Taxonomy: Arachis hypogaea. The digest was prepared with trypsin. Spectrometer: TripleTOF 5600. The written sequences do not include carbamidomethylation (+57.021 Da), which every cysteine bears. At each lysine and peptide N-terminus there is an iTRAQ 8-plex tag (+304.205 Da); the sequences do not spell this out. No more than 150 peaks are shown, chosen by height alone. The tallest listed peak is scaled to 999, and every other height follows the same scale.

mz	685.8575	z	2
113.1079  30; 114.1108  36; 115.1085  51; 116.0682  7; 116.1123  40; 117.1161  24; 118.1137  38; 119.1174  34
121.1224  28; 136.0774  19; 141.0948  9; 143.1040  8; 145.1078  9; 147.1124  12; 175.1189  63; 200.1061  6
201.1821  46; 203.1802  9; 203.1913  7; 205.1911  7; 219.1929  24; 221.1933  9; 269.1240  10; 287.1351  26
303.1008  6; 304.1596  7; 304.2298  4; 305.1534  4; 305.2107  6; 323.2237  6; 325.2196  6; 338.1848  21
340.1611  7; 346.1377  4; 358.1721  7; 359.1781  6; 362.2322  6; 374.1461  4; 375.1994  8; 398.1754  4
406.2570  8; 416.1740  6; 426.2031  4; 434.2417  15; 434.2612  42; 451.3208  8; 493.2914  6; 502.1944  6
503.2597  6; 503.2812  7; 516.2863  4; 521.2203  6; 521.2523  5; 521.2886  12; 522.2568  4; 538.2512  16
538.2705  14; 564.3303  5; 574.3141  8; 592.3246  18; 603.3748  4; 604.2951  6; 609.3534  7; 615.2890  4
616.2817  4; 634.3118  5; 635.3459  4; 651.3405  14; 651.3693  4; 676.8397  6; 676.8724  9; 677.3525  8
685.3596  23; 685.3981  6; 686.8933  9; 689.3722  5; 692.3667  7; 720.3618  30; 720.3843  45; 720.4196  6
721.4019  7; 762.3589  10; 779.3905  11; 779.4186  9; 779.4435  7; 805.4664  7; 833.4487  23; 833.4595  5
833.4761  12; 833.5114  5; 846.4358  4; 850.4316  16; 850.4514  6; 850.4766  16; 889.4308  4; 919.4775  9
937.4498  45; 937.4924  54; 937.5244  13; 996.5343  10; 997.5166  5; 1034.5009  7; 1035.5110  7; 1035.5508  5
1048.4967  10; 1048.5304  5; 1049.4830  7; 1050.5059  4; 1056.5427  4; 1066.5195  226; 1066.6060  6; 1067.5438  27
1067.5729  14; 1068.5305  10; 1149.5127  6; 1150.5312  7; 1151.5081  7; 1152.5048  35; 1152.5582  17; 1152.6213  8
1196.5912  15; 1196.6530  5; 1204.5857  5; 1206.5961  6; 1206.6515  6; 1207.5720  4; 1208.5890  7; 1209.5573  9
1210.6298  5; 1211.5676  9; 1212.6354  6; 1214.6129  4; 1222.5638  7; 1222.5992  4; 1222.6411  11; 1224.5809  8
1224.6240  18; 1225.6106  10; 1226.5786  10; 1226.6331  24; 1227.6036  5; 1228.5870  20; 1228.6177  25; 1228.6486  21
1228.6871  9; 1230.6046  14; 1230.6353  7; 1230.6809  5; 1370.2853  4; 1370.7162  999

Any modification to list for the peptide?
Negative.

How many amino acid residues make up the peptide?
Its length is 9 residues.

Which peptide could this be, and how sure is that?
ESAQIYAER (confidence 99%)

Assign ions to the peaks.
* 113.1079 = reporter
* 114.1108 = reporter
* 115.1085 = reporter
* 116.1123 = reporter
* 117.1161 = reporter
* 118.1137 = reporter
* 119.1174 = reporter
* 121.1224 = reporter
* 136.0774 = immonium Y
* 175.1189 = y1
* 287.1351 = y2-NH3
* 304.1596 = y2
* 305.2107 = cleaved tag
* 358.1721 = y3-NH3
* 375.1994 = y3
* 406.2570 = a1
* 434.2612 = b1
* 493.2914 = a2
* 503.2812 = b2-H2O
* 521.2886 = b2
* 538.2705 = y4
* 564.3303 = a3
* 574.3141 = b3-H2O
* 592.3246 = b3
* 634.3118 = y5-NH3
* 651.3405 = y5
* 676.8724 = prec-H2O^2+
* 677.3525 = prec-NH3^2+
* 720.3843 = b4
* 779.3905 = y6
* 833.4761 = b5
* 850.4316 = y7
* 919.4775 = y8-H2O
* 937.4924 = y8
* 996.5343 = b6
* 1067.5729 = b7
* 1196.5912 = b8
* 1370.7162 = prec

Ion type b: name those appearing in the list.
b1, b2, b3, b4, b5, b6, b7 and b8.

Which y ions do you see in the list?
y1, y2, y3, y4, y5, y6, y7 and y8.

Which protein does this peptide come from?
mannosyl-glycoprotein endo-beta-N-acetylglucosaminidase (Ahy_B07g088062, A0A444YDK8), residues 633 to 641; the same sequence is also encoded elsewhere (other genes: 1).